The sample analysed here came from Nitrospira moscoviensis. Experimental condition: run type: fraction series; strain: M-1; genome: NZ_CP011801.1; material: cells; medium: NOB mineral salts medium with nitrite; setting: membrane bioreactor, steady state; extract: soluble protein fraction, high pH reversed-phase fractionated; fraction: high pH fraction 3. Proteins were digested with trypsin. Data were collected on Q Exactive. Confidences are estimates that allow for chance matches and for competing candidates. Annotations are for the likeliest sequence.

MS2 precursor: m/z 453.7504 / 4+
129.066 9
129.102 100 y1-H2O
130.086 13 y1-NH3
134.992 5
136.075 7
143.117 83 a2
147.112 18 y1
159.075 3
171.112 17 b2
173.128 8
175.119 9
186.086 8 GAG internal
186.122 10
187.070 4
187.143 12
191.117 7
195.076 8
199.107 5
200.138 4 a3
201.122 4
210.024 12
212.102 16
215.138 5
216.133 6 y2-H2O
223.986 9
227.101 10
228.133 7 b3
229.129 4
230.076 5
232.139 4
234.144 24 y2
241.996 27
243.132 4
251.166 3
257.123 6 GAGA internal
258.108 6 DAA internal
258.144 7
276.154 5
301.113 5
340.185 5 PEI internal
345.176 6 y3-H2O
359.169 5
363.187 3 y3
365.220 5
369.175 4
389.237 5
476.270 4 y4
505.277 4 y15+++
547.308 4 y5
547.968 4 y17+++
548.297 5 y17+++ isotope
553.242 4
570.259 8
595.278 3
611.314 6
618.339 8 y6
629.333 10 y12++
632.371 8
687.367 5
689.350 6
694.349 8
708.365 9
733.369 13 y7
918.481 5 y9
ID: GLGAGAKPEIGKDAALESK
Probability: 99%
Precursor mass error: -3.5 ppm; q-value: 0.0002; Protein's organism: Nitrospira moscoviensis; Neutral mass: 1810.972 Da; Residues the ladder does not order: G1-L2, G5-K7, P8-I10, G11-K12